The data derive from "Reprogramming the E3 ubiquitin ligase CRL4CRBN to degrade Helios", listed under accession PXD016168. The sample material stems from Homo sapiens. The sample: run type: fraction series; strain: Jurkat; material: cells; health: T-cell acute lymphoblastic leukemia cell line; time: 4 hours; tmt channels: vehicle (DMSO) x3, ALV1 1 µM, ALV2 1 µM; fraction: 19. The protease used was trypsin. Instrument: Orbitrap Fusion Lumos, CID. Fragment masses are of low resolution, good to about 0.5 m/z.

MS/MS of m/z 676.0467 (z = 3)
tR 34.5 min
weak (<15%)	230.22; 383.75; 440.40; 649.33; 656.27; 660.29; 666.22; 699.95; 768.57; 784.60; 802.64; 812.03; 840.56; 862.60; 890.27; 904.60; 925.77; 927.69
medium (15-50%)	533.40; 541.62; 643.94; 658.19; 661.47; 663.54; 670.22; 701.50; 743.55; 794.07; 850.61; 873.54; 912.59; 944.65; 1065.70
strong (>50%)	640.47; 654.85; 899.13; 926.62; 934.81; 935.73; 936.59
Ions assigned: y6 = 701.50 | y12++ = 656.27 | y13++ +S = 699.95 | y14++ +S = 743.55 | y15++ +T = 794.07 | y16++ +L = 850.61 | b2 +(tmt)-PL = 440.40 | b6 = 802.64 | b7 +A = 873.54 | b8 +A = 944.65 | b11++ +PQR = 663.54 | b13++ +PI = 768.57 | b14++ +S = 812.03 | b15++ +T = 862.60 | b16++ +Q = 926.62 | y7-NH3 = 840.56 | b6-H2O = 784.60 | prec-H2O+++ = 670.22
Call: (tmt)-PLTSSSAAPQRPISTQR - very high
Precursor error: +0.6 ppm
Explained intensity: 34%
Backbone bonds with an ion: 13 of 16
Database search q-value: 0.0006
From protein: Microtubule-associated protein RP/EB family member 1 (MAPRE1, Q15691)
Location: 152-168
Organism: Homo sapiens
Neutral mass: 2025.118 Da
Stretches of unproven order: P9-R11, P12-I13